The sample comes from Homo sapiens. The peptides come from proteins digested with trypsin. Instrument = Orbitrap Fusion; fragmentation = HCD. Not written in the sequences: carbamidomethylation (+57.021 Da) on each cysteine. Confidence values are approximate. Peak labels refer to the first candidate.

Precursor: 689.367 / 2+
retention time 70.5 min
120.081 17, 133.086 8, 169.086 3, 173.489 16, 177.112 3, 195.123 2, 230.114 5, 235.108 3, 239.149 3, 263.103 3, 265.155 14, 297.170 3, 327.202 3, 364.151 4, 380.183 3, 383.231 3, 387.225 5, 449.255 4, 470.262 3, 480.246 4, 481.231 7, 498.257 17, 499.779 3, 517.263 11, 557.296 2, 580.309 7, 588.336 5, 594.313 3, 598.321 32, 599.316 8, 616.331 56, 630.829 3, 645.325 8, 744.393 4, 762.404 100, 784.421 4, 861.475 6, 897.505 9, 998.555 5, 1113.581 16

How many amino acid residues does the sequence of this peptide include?
13 residues.

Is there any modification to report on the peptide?
The answer is no.

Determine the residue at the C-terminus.
V, that is, valine.

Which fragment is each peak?
762.404 y7, 616.331 b6, 598.321 b6-H2O, 498.257 int(PALTD), 120.081 Imm-F, 1113.581 b11, 265.155 y2, 517.263 b5, 897.505 b9, 645.325 int(PALTDF), 481.231 y4, 861.475 y8, 998.555 b10, 588.336 a6, 387.225 int(SSLV), 230.114 b2, 784.421 b8, 364.151 int(TDF), 744.393 y7-H2O, 263.103 int(DF), 380.183 y3, 383.231 int(PALT), 235.108 int(DF-CO), 594.313 y5

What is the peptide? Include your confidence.
TQSSLVPALTDFV [99%]